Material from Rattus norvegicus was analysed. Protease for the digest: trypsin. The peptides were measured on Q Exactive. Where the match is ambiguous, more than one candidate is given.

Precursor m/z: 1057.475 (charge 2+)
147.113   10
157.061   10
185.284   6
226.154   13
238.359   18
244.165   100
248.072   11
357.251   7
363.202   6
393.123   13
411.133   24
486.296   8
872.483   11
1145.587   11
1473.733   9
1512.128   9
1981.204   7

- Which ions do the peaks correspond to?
  y1 +K = 147.113; y2 +P = 244.165; y3 +I = 357.251; y4 +E = 486.296; y8 = 872.483; y10 +C[+57.0215]I = 1145.587; y13 +EAQ = 1473.733; b2 +C[+57.0215]S = 248.072; b3 +Y = 411.133; y2-H2O = 226.154; b3-H2O = 393.123

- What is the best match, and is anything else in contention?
  C[+57.0215]SYTEEAQC[+57.0215]IDGTIEIPK
Probability: 99%